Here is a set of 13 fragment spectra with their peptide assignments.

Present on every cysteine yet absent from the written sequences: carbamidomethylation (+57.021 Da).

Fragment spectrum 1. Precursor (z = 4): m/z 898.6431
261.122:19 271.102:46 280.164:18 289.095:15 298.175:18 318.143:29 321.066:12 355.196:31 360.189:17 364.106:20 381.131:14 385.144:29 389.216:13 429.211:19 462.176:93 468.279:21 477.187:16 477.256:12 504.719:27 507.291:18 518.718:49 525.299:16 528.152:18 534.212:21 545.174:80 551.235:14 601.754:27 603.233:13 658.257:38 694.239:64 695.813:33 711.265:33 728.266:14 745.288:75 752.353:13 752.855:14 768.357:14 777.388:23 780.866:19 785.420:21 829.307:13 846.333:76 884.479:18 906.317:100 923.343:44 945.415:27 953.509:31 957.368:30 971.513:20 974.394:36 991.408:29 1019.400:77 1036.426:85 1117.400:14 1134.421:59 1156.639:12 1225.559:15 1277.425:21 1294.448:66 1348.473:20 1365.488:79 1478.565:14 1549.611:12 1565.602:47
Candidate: [Carbamyl]-M[Oxidation]CHIGCPDIPSLGLGPYVSIACCQTSLCNHD, 90%
Assigned peaks: 271.102 [y2]; 385.144 [y3]; 545.174 [y4]; 658.257 [y5]; 745.288 [y6]; 846.333 [y7]; 974.394 [y8]; 1134.421 [y9]; 1294.448 [y10]; 1365.488 [y11]; 1478.565 [y12]; 1565.602 [y13]; 991.408 [y17^2+]; 528.152 [y4-17]; 728.266 [y6-17]; 829.307 [y7-17]; 957.368 [y8-17]; 1117.400 [y9-17]; 1277.425 [y10-17]; 1348.473 [y11-17]; 280.164 [int(IPS-18)]; 298.175 [int(IPS)]; 318.143 [int(GPY)]; 355.196 [int(PSLG)]; 360.189 [int(PYV)]; 468.279 [int(PSLGL)]; 525.299 [int(PSLGLG)]

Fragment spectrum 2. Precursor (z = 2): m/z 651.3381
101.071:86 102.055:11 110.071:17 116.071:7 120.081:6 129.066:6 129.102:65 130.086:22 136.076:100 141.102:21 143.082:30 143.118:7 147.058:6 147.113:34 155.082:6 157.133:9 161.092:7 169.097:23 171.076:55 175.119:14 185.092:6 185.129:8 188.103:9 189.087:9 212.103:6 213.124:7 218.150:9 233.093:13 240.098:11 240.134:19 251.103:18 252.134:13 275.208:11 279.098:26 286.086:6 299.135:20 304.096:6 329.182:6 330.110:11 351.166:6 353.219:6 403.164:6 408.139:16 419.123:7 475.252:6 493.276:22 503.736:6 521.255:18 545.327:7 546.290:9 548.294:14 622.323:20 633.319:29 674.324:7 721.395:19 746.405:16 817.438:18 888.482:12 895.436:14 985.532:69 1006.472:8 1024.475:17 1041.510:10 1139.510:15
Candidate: STQPAALSAEQAK, 99%
Assigned peaks: 147.113 [y1]; 218.150 [y2]; 475.252 [y4]; 546.290 [y5]; 633.319 [y6]; 746.405 [y7]; 817.438 [y8]; 888.482 [y9]; 985.532 [y10]; 493.276 [y10^2+]; 189.087 [b2]; 129.102 [y1-18]; 130.086 [y1-17]; 329.182 [y3-17]; 548.294 [y11-18^2+]; 171.076 [b2-18]; 299.135 [b3-18]; 161.092 [a2]; 240.134 [int(PAA)]; 353.219 [int(PAAL)]; 101.071 [imm. Q]; 102.055 [imm. E]

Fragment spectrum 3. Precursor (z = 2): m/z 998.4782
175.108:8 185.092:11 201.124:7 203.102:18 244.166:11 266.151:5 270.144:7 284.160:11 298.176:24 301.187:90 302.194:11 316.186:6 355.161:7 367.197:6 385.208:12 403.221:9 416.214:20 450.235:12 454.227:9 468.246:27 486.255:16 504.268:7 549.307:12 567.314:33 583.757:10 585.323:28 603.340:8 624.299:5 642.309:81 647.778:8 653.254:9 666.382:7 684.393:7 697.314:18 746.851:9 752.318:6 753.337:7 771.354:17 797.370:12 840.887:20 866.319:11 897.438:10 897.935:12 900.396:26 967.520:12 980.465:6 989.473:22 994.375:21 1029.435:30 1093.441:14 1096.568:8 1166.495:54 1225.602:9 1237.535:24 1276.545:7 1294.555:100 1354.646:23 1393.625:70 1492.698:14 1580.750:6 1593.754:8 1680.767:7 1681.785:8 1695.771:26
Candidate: TTISTVVGAHEEEPEDGPK, 99%
Assigned peaks: 244.166 [y2]; 301.187 [y3]; 416.214 [y4]; 642.309 [y6]; 771.354 [y7]; 900.396 [y8]; 1029.435 [y9]; 1166.495 [y10]; 583.757 [y10^2+]; 1237.535 [y11]; 1294.555 [y12]; 647.778 [y12^2+]; 1393.625 [y13]; 697.314 [y13^2+]; 1492.698 [y14]; 746.851 [y14^2+]; 1593.754 [y15]; 797.370 [y15^2+]; 1680.767 [y16]; 840.887 [y16^2+]; 897.438 [y17^2+]; 203.102 [b2]; 316.186 [b3]; 403.221 [b4]; 504.268 [b5]; 603.340 [b6]; 967.520 [b10]; 1096.568 [b11]; 1225.602 [b12]; 1354.646 [b13]; 1580.750 [b15]; 1695.771 [b16]; 284.160 [y3-17]; 624.299 [y6-18]; 753.337 [y7-18]; 1276.545 [y12-18]; 185.092 [b2-18]; 298.176 [b3-18]; 385.208 [b4-18]; 486.255 [b5-18]; 585.323 [b6-18]; 684.393 [b7-18]; 175.108 [a2]; 989.473 [prec-18^2+]; 201.124 [int(IS)]; 897.935 [y17^2+ isotope]

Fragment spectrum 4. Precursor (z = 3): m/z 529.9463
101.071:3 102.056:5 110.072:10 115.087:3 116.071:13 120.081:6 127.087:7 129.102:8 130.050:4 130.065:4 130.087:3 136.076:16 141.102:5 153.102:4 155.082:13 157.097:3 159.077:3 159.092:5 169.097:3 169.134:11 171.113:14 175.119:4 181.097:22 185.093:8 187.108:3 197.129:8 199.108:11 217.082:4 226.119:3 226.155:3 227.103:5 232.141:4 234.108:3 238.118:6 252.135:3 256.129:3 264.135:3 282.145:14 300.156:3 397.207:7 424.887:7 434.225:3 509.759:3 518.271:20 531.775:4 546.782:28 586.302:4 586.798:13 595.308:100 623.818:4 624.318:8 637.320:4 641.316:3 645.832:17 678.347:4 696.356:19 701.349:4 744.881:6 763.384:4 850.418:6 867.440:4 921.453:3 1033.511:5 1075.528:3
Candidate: VPTTPGPASGSTFRGR, 99%
Assigned peaks: 175.119 [y1]; 232.141 [y2]; 867.440 [y8]; 434.225 [y8^2+]; 518.271 [y10^2+]; 546.782 [y11^2+]; 595.308 [y12^2+]; 645.832 [y13^2+]; 696.356 [y14^2+]; 744.881 [y15^2+]; 197.129 [b2]; 763.384 [y7-17]; 850.418 [y8-17]; 921.453 [y9-17]; 509.759 [y10-17^2+]; 1075.528 [y11-17]; 586.302 [y12-18^2+]; 586.798 [y12-17^2+]; 637.320 [y13-17^2+]; 169.134 [a2]; 127.087 [int(PG-28)]; 141.102 [int(PA-28)]; 155.082 [int(PG)]; 159.077 [int(AS)]; 169.097 [int(PA)]; 171.113 [int(PT-28)]; 181.097 [int(PT-18)]; 199.108 [int(PT)]; 226.119 [int(GPA)]; 238.118 [int(TPG-18)]; 252.135 [int(PGP)]; 256.129 [int(TPG)]; 282.145 [int(PTT-18)]; 300.156 [int(PTT)]; 397.207 [int(PTTP)]; 120.081 [imm. F]

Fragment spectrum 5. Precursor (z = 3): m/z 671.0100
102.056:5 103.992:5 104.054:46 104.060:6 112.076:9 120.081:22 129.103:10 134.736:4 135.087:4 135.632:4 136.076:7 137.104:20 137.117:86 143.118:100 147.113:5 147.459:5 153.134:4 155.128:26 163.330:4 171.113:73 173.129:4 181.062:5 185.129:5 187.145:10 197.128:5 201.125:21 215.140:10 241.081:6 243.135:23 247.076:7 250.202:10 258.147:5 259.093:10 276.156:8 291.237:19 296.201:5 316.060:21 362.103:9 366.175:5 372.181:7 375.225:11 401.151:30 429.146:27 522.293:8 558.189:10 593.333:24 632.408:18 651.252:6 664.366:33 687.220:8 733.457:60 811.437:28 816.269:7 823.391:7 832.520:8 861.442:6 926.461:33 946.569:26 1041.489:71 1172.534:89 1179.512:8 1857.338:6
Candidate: [Acetyl]-KEQLKAVMDDFAAFVEK, 99%
Assigned peaks: 147.113 [y1]; 276.156 [y2]; 375.225 [y3]; 522.293 [y4]; 593.333 [y5]; 664.366 [y6]; 811.437 [y7]; 926.461 [y8]; 1041.489 [y9]; 1172.534 [y10]; 171.113 [b1]; 129.103 [y1-18]; 258.147 [y2-18]; 143.118 [a1]; 247.076 [int(MD)]; 362.103 [int(MDD)]; 102.056 [imm. E]; 104.054 [imm. M]; 120.081 [imm. F]

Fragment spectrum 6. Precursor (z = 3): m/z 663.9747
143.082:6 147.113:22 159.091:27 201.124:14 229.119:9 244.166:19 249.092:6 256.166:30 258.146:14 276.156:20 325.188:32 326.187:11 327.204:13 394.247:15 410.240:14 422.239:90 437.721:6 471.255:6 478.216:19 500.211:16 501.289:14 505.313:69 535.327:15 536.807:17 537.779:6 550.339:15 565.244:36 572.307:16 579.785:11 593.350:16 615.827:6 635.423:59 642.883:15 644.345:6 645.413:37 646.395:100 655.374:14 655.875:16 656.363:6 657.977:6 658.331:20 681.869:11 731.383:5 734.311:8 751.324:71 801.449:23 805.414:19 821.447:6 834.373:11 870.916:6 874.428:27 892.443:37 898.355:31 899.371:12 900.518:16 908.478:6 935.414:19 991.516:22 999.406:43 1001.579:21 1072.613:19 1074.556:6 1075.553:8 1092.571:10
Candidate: KTLEGEFSVTM[Oxidation]WSSDEK, 99%
Assigned peaks: 147.113 [y1]; 276.156 [y2]; 478.216 [y4]; 565.244 [y5]; 751.324 [y6]; 898.355 [y7]; 999.406 [y8]; 500.211 [y8^2+]; 658.331 [b6]; 805.414 [b7]; 892.443 [b8]; 991.516 [b9]; 1092.571 [b10]; 258.146 [y2-18]; 734.311 [y6-17]; 935.414 [y8-64]; 874.428 [b8-18]; 437.721 [b8-18^2+]; 1074.556 [b10-18]; 537.779 [b10-18^2+]; 657.977 [prec-18^3+]; 159.091 [imm. W]

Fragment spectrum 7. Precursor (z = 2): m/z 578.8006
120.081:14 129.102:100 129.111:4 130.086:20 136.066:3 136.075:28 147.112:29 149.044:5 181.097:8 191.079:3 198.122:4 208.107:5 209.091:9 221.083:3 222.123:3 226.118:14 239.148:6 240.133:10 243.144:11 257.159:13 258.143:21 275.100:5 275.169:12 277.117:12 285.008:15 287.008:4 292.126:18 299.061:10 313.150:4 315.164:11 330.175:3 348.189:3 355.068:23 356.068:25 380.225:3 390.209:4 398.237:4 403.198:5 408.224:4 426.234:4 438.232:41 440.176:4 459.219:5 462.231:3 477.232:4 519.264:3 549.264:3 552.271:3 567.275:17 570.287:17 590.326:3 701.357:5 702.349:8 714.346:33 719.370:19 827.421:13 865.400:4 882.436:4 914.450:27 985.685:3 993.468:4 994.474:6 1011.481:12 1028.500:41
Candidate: KNSLFEYQK, 99%
Assigned peaks: 147.112 [y1]; 275.169 [y2]; 438.232 [y3]; 567.275 [y4]; 714.346 [y5]; 827.421 [y6]; 914.450 [y7]; 1028.500 [y8]; 243.144 [b2]; 330.175 [b3]; 590.326 [b5]; 719.370 [b6]; 882.436 [b7]; 129.102 [y1-18]; 130.086 [y1-17]; 257.159 [y2-18]; 258.143 [y2-17]; 549.264 [y4-18]; 1011.481 [y8-17]; 226.118 [b2-17]; 313.150 [b3-17]; 426.234 [b4-17]; 701.357 [b6-18]; 702.349 [b6-17]; 865.400 [b7-17]; 993.468 [b8-17]; 570.287 [prec-17^2+]; 277.117 [int(FE)]; 292.126 [int(YQ)]; 315.164 [int(NSL)]; 348.189 [int(SLF)]; 440.176 [int(FEY)]; 462.231 [int(NSLF)]; 477.232 [int(SLFE)]; 120.081 [imm. F]; 136.075 [imm. Y]

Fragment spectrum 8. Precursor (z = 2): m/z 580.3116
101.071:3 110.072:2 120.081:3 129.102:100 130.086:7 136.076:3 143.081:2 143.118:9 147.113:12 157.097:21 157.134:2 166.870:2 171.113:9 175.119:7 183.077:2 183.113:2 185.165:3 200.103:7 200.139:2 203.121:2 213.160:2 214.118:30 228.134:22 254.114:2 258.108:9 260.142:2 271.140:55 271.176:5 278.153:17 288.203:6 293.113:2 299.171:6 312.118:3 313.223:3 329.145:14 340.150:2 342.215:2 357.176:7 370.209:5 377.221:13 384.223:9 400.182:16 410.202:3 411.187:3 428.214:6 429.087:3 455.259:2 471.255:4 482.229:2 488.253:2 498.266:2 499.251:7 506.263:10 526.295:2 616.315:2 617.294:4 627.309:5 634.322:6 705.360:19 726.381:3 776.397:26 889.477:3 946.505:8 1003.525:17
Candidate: [Carbamyl]-IGGLAAQEVMK, 99%
Assigned peaks: 147.113 [y1]; 278.153 [y2]; 377.221 [y3]; 506.263 [y4]; 634.322 [y5]; 705.360 [y6]; 776.397 [y7]; 889.477 [y8]; 946.505 [y9]; 1003.525 [y10]; 157.097 [b1]; 214.118 [b2]; 271.140 [b3]; 384.223 [b4]; 455.259 [b5]; 526.295 [b6]; 130.086 [y1-17]; 260.142 [y2-18]; 488.253 [y4-18]; 616.315 [y5-18]; 617.294 [y5-17]; 129.102 [a1]; 143.081 [int(AA)]; 143.118 [int(GL-28)]; 171.113 [int(GL)]; 200.103 [int(AQ)]; 228.134 [int(GGL)]; 258.108 [int(QE)]; 299.171 [int(GGLA)]; 329.145 [int(AQE)]; 357.176 [int(QEV)]; 400.182 [int(AAQE)]; 428.214 [int(AQEV)]; 101.071 [imm. Q]

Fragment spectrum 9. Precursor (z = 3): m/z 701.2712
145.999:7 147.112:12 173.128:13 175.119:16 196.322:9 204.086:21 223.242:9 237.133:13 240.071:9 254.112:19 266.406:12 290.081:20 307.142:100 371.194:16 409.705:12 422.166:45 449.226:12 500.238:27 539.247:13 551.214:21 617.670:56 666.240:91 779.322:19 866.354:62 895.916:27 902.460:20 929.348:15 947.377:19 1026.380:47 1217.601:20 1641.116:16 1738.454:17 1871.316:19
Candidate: PSSVEGTCEECSIDEDCK, 99%
Assigned peaks: 147.112 [y1]; 307.142 [y2]; 422.166 [y3]; 551.214 [y4]; 666.240 [y5]; 779.322 [y6]; 866.354 [y7]; 1026.380 [y8]; 371.194 [b4]; 500.238 [b5]; 947.377 [b9]; 254.112 [b3-18]; 539.247 [b6-18]; 290.081 [int(CE)]

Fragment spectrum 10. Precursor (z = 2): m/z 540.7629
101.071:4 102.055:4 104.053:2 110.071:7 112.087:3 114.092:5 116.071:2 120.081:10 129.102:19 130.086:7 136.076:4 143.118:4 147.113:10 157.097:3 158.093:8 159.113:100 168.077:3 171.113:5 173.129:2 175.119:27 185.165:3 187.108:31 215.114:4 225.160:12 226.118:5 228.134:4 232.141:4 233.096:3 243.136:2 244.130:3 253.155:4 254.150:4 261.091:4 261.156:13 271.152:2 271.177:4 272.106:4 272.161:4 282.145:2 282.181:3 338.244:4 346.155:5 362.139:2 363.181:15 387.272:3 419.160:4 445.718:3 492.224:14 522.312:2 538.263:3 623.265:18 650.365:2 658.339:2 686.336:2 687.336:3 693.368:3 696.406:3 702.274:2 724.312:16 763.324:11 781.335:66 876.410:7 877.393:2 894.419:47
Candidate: SVLGTMEMGR, 99%
Assigned peaks: 175.119 [y1]; 232.141 [y2]; 363.181 [y3]; 492.224 [y4]; 623.265 [y5]; 724.312 [y6]; 781.335 [y7]; 894.419 [y8]; 187.108 [b2]; 158.093 [y1-17]; 215.114 [y2-17]; 346.155 [y3-17]; 763.324 [y7-18]; 876.410 [y8-18]; 877.393 [y8-17]; 282.181 [b3-18]; 159.113 [a2]; 143.118 [int(LG-28)]; 171.113 [int(LG)]; 233.096 [int(TM)]; 254.150 [int(LGT-18)]; 261.091 [int(ME)]; 272.161 [int(LGT)]; 362.139 [int(TME)]; 419.160 [int(GTME)]; 102.055 [imm. E]; 104.053 [imm. M]; 112.087 [imm. R-17]

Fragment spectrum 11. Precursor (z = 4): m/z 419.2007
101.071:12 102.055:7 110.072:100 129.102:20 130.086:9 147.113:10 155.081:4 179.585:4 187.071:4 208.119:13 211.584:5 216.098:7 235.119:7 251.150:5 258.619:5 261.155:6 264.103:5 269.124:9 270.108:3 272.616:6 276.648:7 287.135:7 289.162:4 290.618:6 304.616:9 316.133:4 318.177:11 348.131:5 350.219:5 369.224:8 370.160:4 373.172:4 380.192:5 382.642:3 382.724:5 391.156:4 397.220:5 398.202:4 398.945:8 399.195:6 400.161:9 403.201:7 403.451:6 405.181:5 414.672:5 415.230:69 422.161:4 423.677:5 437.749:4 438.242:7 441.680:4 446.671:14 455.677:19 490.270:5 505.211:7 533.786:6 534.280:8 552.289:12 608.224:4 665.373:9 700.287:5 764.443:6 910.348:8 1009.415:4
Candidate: M[Oxidation]HHGESSQVLHPGNK, 99%
Assigned peaks: 147.113 [y1]; 261.155 [y2]; 318.177 [y3]; 415.230 [y4]; 208.119 [y4^2+]; 552.289 [y5]; 276.648 [y5^2+]; 665.373 [y6]; 764.443 [y7]; 382.724 [y7^2+]; 490.270 [y9^2+]; 533.786 [y10^2+]; 422.161 [b3]; 211.584 [b3^2+]; 608.224 [b5]; 304.616 [b5^2+]; 348.131 [b6^2+]; 910.348 [b8]; 455.677 [b8^2+]; 1009.415 [b9]; 505.211 [b9^2+]; 129.102 [y1-18]; 130.086 [y1-17]; 397.220 [y4-18]; 398.202 [y4-17]; 438.242 [y8-17^2+]; 382.642 [b7-18^2+]; 446.671 [b8-18^2+]; 403.201 [prec-64^4+]; 155.081 [int(PG)]; 187.071 [int(GE)]; 216.098 [int(SQ)]; 235.119 [int(HP)]; 251.150 [int(LH)]; 269.124 [int(PGN)]; 350.219 [int(VLH)]; 101.071 [imm. Q]; 102.055 [imm. E]; 110.072 [imm. H]; 403.451 [prec-64^4+ isotope]

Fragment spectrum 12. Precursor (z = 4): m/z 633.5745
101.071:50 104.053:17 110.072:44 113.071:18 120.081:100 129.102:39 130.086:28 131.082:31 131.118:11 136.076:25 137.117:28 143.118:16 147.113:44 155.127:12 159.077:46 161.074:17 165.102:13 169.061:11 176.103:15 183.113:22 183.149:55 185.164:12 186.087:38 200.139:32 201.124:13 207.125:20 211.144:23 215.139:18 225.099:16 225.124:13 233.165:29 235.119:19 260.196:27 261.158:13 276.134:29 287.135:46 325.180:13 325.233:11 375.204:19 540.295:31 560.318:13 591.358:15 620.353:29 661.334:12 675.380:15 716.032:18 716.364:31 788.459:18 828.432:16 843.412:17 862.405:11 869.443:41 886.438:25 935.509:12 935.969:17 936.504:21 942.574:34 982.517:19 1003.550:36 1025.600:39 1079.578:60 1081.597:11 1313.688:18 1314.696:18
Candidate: TGQVFQVSHSFPHPLYDMSLLK, 99%
Assigned peaks: 147.113 [y1]; 260.196 [y2]; 591.358 [y5]; 869.443 [y7]; 982.517 [y8]; 1079.578 [y9]; 540.295 [y9^2+]; 1313.688 [y11]; 886.438 [y15^2+]; 935.969 [y16^2+]; 716.032 [y18^3+]; 159.077 [b2]; 287.135 [b3]; 661.334 [b6]; 129.102 [y1-18]; 130.086 [y1-17]; 131.082 [a2]; 183.113 [int(SL-18)]; 183.149 [int(PL-28)]; 186.087 [int(GQ)]; 201.124 [int(SL)]; 207.125 [int(PH-28)]; 211.144 [int(PL)]; 225.099 [int(SH)]; 235.119 [int(PH)]; 276.134 [int(FQ)]; 375.204 [int(QVF)]; 101.071 [imm. Q]; 104.053 [imm. M]; 110.072 [imm. H]; 120.081 [imm. F]; 136.076 [imm. Y]; 716.364 [y18^3+ isotope]; 1314.696 [y11 isotope]

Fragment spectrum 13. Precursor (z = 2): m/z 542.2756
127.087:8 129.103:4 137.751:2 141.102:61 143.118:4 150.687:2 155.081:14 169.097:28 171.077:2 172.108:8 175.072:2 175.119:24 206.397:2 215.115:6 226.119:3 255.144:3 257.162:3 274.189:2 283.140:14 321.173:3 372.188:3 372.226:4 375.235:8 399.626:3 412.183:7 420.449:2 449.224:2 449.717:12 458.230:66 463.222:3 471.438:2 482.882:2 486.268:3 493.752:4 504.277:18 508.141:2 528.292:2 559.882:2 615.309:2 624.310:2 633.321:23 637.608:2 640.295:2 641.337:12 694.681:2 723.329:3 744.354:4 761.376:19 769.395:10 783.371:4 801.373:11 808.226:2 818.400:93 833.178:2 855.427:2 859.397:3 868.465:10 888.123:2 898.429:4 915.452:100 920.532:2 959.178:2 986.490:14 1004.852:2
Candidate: PAPGQEETVR, 99%
Assigned peaks: 175.119 [y1]; 274.189 [y2]; 375.235 [y3]; 504.277 [y4]; 633.321 [y5]; 761.376 [y6]; 818.400 [y7]; 915.452 [y8]; 458.230 [y8^2+]; 986.490 [y9]; 493.752 [y9^2+]; 169.097 [b2]; 257.162 [y2-17]; 486.268 [y4-18]; 615.309 [y5-18]; 744.354 [y6-17]; 372.188 [y6-18^2+]; 801.373 [y7-17]; 898.429 [y8-17]; 449.224 [y8-18^2+]; 449.717 [y8-17^2+]; 141.102 [a2]; 127.087 [int(PG-28)]; 155.081 [int(PG)]; 226.119 [int(APG)]; 283.140 [int(PGQ)]; 412.183 [int(PGQE)]

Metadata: The biological material was derived from Homo sapiens. For these spectra the fragmentation method was HCD.